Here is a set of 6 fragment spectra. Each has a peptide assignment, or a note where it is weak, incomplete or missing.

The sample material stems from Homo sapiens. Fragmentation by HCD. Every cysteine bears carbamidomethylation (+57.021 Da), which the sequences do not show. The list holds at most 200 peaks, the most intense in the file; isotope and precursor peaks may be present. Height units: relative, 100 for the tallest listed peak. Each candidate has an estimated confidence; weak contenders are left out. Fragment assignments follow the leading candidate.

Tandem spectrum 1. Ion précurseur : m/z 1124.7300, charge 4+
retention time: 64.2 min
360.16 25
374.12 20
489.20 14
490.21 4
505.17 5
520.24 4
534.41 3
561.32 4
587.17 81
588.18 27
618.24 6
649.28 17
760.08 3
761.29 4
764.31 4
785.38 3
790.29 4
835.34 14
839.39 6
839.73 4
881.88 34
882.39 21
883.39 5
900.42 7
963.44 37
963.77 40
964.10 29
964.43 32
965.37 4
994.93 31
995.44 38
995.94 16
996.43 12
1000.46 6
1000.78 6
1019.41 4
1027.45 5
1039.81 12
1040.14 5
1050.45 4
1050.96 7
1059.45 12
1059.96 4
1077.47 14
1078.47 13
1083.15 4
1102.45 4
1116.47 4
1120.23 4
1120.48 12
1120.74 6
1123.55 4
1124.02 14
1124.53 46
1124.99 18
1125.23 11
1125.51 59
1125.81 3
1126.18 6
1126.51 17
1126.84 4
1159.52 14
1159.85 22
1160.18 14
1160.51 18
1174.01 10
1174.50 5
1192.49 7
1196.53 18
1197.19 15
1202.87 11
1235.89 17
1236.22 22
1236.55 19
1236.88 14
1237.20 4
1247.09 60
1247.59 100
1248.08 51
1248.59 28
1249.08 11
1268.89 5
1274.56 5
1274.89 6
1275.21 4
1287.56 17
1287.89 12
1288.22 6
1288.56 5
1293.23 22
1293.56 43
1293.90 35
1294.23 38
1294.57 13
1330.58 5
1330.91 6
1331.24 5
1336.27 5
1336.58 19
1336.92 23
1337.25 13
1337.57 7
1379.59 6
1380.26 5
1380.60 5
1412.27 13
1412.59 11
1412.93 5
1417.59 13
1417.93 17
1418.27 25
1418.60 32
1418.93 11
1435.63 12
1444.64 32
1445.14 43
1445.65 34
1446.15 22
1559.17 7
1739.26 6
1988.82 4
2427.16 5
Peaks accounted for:
520.24: y4
649.28: y5
764.31: y6
835.34: y7
1077.47: y9
1192.49: y10
1435.63: y12
881.88: y15²⁺
1988.82: y17
994.93: y17²⁺
1059.45: y18²⁺
1444.64: y25²⁺
963.44: y25³⁺
1083.15: y28³⁺
1739.26: y30²⁺
1274.56: y33³⁺
1336.58: y35³⁺
1379.59: y36³⁺
360.16: b3
489.20: b4
618.24: b5
790.29: b7
1019.41: b9
1417.59: y12-H2O
1050.45: y18-H2O²⁺
1050.96: y18-NH3²⁺
1102.45: b10-H2O
1120.23: p-H2O⁴⁺
1120.48: p-NH3⁴⁺
374.12: int(DEE)
490.21: b4+i
882.39: y15²⁺+i
963.77: y25³⁺+i
964.10: y25³⁺+2i
964.43: y25³⁺+3i
995.44: y17²⁺+i
995.94: y17²⁺+2i
996.43: y17²⁺+3i
1059.96: y18²⁺+i
1078.47: y9+i
1274.89: y33³⁺+i
1275.21: y33³⁺+2i
1336.92: y35³⁺+i
1337.25: y35³⁺+2i
1445.14: y25²⁺+i
1445.65: y25²⁺+2i
1446.15: y25²⁺+3i
Best match: MLDEEGDTQTEETQ(+0.98)PSETKEVEPEPTEDKDLEADEEDTR, 0.50 or MLDEEGDTQTEETQPSETKEVEPEPTEDKDLEADEEDTR at M+1, 0.35
Deamidation and a 13C precursor both add about 1 Da.
Measured neutral mass: 4494.891 Da

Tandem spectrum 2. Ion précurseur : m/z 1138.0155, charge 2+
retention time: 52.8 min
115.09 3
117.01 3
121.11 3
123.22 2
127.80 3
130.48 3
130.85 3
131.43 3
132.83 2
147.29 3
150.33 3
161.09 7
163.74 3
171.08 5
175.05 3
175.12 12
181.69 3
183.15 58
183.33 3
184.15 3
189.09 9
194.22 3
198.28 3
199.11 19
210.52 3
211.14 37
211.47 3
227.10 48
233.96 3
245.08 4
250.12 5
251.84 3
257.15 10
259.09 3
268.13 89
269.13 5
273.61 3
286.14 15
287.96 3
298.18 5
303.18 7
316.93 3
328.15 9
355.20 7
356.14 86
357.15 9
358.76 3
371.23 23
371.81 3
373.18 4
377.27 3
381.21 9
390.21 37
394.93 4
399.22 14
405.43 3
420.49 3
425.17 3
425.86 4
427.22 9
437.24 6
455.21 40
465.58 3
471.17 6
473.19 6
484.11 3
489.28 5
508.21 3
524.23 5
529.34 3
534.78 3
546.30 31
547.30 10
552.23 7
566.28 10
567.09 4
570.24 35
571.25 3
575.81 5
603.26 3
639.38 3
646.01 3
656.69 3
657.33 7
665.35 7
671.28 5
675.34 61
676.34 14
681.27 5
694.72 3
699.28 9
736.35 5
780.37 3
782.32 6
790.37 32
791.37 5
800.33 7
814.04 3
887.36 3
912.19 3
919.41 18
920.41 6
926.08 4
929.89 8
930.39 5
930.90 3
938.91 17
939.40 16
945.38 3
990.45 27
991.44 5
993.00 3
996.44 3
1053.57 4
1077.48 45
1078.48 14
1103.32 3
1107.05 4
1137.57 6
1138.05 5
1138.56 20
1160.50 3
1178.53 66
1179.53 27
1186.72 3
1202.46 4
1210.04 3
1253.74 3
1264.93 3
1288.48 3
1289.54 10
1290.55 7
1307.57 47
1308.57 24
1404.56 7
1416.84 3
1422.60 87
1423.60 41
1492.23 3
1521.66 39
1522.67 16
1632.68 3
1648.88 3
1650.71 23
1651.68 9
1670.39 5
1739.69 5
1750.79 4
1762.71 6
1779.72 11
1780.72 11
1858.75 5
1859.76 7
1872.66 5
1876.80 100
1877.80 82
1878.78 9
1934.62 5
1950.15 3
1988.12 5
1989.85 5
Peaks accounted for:
175.12: y1
303.18: y2
390.21: y3
489.28: y4
546.30: y5
675.34: y6
790.37: y7
919.41: y8
990.45: y9
1077.48: y10
1178.53: y11
1307.57: y12
1422.60: y13
1521.66: y14
1650.71: y15
1876.80: y17
938.91: y17²⁺
189.09: b2
286.14: b3
399.22: b4
373.18: y3-NH3
657.33: y6-H2O
1762.71: y16-NH3
1859.76: y17-NH3
929.89: y17-H2O²⁺
171.08: b2-H2O
268.13: b3-H2O
381.21: b4-H2O
736.35: b7-H2O
161.09: a2
371.23: a4
183.15: int(PL-CO)
199.11: int(PE-CO)
211.14: int(PL)
227.10: int(PE)
245.08: int(DE)
259.09: int(EE)
298.18: int(SPL)
356.14: int(PEE)
437.24: int(PLPE)
455.21: int(PEEV)
473.19: int(EEVD)
566.28: int(PLPEE)
570.24: int(PEEVD)
665.35: int(PLPEEV)
699.28: int(PEEVDE)
184.15: int(PL-CO)+i
269.13: b3-H2O+i
357.15: int(PEE)+i
547.30: y5+i
571.25: int(PEEVD)+i
676.34: y6+i
791.37: y7+i
920.41: y8+i
930.39: y17-H2O²⁺+i
930.90: y17-H2O²⁺+2i
939.40: y17²⁺+i
991.44: y9+i
1078.48: y10+i
1179.53: y11+i
1308.57: y12+i
1423.60: y13+i
1522.67: y14+i
1877.80: y17+i
Best match: TSPLPEEVDETSAEDEGVSQR, 0.99
Modified residues: none; Theoretical neutral mass: 2274.0135 Da; Matched intensity: 78%; Measured neutral mass: 2274.016 Da

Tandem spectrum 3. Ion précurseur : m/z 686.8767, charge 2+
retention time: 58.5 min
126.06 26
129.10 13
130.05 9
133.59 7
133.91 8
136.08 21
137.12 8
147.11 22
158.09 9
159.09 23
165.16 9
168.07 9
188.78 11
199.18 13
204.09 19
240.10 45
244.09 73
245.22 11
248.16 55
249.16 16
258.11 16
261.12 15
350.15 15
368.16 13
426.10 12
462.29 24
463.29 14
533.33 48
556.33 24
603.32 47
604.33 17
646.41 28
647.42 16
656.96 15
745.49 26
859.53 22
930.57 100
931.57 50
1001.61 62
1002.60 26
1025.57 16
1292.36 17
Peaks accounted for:
147.11: y1
248.16: y2
462.29: y4
533.33: y5
646.41: y6
745.49: y7
859.53: y8
930.57: y9
1001.61: y10
244.09: b3
129.10: y1-H2O
556.33: y11-H2O²⁺
240.10: int(EQ-H2O)
258.11: int(EQ)
463.29: y4+i
647.42: y6+i
931.57: y9+i
1002.60: y10+i
Best match: GGEQAANVLATITK, 0.99
Modified residues: none; Theoretical neutral mass: 1371.7358 Da; Matched intensity: 65%; Measured neutral mass: 1371.739 Da

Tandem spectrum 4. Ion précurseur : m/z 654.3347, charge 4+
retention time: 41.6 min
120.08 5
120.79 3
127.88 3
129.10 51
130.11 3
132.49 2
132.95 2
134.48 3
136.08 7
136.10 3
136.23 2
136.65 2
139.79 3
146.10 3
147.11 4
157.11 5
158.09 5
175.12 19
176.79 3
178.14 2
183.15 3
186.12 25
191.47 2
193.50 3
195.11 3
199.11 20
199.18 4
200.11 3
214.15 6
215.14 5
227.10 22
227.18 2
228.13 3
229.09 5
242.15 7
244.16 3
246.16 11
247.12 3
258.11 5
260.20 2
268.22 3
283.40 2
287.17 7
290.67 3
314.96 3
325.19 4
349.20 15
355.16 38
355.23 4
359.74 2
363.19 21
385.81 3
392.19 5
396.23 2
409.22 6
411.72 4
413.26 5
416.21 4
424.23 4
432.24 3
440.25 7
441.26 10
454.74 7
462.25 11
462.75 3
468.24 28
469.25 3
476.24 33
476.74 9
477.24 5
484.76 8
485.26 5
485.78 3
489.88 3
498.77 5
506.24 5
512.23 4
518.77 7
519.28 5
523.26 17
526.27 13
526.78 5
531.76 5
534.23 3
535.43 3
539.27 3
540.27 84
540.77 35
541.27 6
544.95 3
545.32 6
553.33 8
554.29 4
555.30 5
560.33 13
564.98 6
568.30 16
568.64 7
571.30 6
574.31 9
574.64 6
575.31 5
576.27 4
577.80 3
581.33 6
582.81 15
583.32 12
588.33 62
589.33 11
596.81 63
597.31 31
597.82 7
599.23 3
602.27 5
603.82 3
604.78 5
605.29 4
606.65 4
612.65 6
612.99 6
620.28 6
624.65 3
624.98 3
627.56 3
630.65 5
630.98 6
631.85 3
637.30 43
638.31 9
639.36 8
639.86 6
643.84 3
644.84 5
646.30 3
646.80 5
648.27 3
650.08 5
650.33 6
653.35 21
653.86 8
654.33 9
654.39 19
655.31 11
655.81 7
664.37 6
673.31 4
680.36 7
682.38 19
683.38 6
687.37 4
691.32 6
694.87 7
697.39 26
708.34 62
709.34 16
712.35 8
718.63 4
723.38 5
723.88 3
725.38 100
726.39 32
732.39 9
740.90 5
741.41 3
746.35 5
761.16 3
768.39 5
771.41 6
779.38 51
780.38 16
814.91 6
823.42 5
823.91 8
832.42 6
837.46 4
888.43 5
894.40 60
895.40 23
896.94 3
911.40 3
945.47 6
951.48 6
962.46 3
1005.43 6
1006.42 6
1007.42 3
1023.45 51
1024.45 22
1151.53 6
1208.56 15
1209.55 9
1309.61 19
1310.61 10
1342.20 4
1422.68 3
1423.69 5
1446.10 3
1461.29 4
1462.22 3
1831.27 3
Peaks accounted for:
175.12: y1
246.16: y2
409.22: y3
523.26: y4
637.30: y5
708.34: y6
779.38: y7
894.40: y8
1023.45: y9
1151.53: y10
576.27: y10²⁺
1208.56: y11
604.78: y11²⁺
1309.61: y12
768.39: y14²⁺
832.42: y15²⁺
896.94: y16²⁺
945.47: y17²⁺
630.65: y17³⁺
200.11: b1
441.26: b3
588.33: b4
725.38: b5
363.19: b5²⁺
411.72: b6²⁺
951.48: b7
476.24: b7²⁺
540.27: b8²⁺
596.81: b9²⁺
732.39: b12²⁺
574.31: b14³⁺
612.65: b15³⁺
157.11: y1-H2O
158.09: y1-NH3
392.19: y3-NH3
506.24: y4-NH3
620.28: y5-NH3
691.32: y6-NH3
1005.43: y9-H2O
1006.42: y9-NH3
646.30: y12-H2O²⁺
646.80: y12-NH3²⁺
823.42: y15-H2O²⁺
823.91: y15-NH3²⁺
888.43: y16-NH3²⁺
424.23: b3-NH3
571.30: b4-NH3
531.76: b8-NH3²⁺
644.84: b10-NH3²⁺
694.87: b11-H2O²⁺
723.38: b12-H2O²⁺
413.26: a3
560.33: a4
697.39: a5
654.33: p⁴⁺
186.12: int(GK)
199.11: int(PE-CO)
199.18: int(LI-CO)
214.15: int(QL-CO)
215.14: int(IT)
227.10: int(PE)
227.18: int(LI)
229.09: int(NN)
242.15: int(QL)
258.11: int(EQ)
287.17: int(TGK)
355.16: int(PEQ)
355.23: int(QLI)
416.21: int(TGKE)
468.24: int(PEQL)
526.27: int(QLFH)
581.33: int(PEQLI)
682.38: int(PEQLIT)
120.08: imm. F
136.08: imm. Y
469.25: int(PEQL)+i
476.74: b7²⁺+i
477.24: b7²⁺+2i
540.77: b8²⁺+i
541.27: b8²⁺+2i
574.64: b14³⁺+i
589.33: b4+i
597.31: b9²⁺+i
597.82: b9²⁺+2i
605.29: y11²⁺+i
612.99: b15³⁺+i
630.98: y17³⁺+i
638.31: y5+i
683.38: int(PEQLIT)+i
709.34: y6+i
723.88: b12-H2O²⁺+i
726.39: b5+i
780.38: y7+i
895.40: y8+i
1007.42: y9-NH3+i
1024.45: y9+i
1310.61: y12+i
Best match: (+43.01)-RQLFHPEQLITGKEDAANNYAR, 0.99
Modified residues: carbamylation on the N-terminus; Theoretical neutral mass: 2613.3048 Da; Matched intensity: 73%; Measured neutral mass: 2613.310 Da

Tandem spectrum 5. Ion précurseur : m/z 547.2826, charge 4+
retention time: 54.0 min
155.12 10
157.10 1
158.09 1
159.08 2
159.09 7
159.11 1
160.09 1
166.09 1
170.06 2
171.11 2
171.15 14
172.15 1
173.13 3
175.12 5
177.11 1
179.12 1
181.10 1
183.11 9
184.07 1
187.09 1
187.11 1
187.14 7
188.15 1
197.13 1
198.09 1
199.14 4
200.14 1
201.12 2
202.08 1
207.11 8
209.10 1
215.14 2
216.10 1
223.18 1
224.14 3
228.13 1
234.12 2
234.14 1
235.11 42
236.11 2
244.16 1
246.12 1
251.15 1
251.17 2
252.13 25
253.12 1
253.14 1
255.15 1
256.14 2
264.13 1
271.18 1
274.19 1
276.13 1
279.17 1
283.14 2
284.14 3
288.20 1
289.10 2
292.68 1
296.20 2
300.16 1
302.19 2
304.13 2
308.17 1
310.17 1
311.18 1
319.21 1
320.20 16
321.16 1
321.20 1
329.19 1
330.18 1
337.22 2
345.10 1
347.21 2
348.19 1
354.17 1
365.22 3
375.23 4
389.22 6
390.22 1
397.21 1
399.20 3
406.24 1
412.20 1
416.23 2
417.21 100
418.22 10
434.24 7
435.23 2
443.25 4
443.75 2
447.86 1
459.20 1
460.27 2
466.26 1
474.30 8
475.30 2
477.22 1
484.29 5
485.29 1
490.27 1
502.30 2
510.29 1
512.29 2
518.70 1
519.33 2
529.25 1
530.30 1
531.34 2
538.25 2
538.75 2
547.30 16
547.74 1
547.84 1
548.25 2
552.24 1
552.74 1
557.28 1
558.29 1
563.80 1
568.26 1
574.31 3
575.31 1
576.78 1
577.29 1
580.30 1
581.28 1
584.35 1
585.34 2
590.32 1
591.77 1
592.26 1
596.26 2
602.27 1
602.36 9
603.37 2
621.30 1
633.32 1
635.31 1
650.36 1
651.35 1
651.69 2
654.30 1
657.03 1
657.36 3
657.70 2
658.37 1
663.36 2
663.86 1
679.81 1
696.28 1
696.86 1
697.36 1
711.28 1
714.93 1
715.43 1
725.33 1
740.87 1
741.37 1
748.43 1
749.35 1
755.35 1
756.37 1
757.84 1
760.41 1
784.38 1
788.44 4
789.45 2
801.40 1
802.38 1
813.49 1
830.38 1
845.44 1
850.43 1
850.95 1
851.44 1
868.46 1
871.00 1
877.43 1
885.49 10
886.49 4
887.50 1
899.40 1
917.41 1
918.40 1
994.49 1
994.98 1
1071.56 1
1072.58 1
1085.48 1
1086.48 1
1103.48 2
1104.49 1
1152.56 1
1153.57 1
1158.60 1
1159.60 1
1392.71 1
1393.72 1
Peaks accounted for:
175.12: y1
288.20: y2
375.23: y3
474.30: y4
602.36: y5
788.44: y6
885.49: y7
443.25: y7²⁺
1158.60: y9
1392.71: y11
696.86: y11²⁺
158.09: y1-NH3
271.18: y2-NH3
179.12: y3-H2O²⁺
584.35: y5-H2O
585.34: y5-NH3
292.68: y5-H2O²⁺
159.09: imm. W
160.09: imm. W+i
443.75: y7²⁺+i
475.30: y4+i
603.37: y5+i
697.36: y11²⁺+i
789.45: y6+i
886.49: y7+i
887.50: y7+2i
1159.60: y9+i
1393.72: y11+i
Best match: IVGGCVAHPHSWPWQVSLR, 0.90
Modified residues: only the fixed ones; Theoretical neutral mass: 2185.1003 Da; Matched intensity: 14%; Measured neutral mass: 2185.101 Da

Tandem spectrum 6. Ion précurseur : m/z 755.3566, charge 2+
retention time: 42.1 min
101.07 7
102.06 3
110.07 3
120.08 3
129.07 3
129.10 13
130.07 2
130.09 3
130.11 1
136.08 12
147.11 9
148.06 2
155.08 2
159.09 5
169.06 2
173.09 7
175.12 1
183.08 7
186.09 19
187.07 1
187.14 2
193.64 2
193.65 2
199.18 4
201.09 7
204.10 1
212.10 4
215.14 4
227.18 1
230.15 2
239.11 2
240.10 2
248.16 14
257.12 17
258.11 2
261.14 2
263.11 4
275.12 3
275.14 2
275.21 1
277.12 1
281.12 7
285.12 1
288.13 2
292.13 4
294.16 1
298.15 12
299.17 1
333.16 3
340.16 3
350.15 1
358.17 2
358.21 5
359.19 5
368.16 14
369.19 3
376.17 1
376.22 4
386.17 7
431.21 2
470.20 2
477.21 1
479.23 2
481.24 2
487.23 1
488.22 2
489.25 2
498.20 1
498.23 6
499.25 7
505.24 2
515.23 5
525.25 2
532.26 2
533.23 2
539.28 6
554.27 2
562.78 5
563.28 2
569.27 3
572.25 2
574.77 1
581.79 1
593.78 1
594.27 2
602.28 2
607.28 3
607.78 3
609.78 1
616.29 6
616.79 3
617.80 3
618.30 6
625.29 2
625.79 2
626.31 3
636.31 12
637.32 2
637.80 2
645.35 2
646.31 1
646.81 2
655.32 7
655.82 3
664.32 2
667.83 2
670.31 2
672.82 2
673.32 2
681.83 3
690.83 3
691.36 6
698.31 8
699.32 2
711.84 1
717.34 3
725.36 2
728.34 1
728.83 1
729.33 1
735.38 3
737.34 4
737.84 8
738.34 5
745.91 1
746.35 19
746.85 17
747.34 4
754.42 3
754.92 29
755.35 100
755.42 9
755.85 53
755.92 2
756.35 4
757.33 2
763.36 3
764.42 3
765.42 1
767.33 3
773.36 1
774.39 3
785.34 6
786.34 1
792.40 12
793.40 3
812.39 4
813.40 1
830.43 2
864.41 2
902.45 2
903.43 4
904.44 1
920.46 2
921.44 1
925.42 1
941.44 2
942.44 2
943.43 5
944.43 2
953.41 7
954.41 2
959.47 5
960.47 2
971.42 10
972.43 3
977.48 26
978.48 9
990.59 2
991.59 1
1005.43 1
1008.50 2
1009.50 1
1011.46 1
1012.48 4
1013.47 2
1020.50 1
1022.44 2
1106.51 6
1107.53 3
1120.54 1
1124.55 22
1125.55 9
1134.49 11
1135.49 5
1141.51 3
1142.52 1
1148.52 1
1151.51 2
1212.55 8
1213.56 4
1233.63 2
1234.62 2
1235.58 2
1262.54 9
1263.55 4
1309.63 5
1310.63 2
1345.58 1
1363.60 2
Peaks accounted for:
148.06: y1
261.14: y2
499.25: y4
636.31: y5
735.38: y6
792.40: y7
920.46: y8
977.48: y9
489.25: y9²⁺
1124.55: y10
562.78: y10²⁺
1309.63: y12
655.32: y12²⁺
201.09: b2
258.11: b3
386.17: b4
533.23: b5
1011.46: b10
1148.52: b11
574.77: b11²⁺
625.29: b12²⁺
681.83: b13²⁺
481.24: y4-H2O
618.30: y5-H2O
774.39: y7-H2O
902.45: y8-H2O
903.43: y8-NH3
959.47: y9-H2O
554.27: y10-NH3²⁺
1235.58: y11-NH3
617.80: y11-H2O²⁺
646.31: y12-H2O²⁺
646.81: y12-NH3²⁺
183.08: b2-H2O
240.10: b3-H2O
368.16: b4-H2O
515.23: b5-H2O
572.25: b6-H2O
757.33: b8-H2O
616.29: b12-H2O²⁺
672.82: b13-H2O²⁺
673.32: b13-NH3²⁺
102.06: a1
173.09: a2
358.17: a4
505.24: a5
746.35: p-H2O²⁺
129.07: int(AG)
186.09: int(GQ)
187.14: int(TL-CO)
215.14: int(TL)
239.11: int(HT)
257.12: int(AGQ)
275.12: int(HH)
294.16: int(GVH)
333.16: int(GQF)
376.17: int(HHT)
431.21: int(GVHH)
101.07: imm. Q
110.07: imm. H
120.08: imm. F
563.28: y10²⁺+i
616.79: b12-H2O²⁺+i
625.79: b12²⁺+i
637.32: y5+i
655.82: y12²⁺+i
746.85: p-H2O²⁺+i
747.34: p-H2O²⁺+2i
793.40: y7+i
904.44: y8-NH3+i
960.47: y9-H2O+i
978.48: y9+i
1125.55: y10+i
1310.63: y12+i
Best match: EAGQFGQGVHHTLE, 0.99
Modified residues: none; Theoretical neutral mass: 1508.7008 Da; Matched intensity: 39%; Measured neutral mass: 1508.699 Da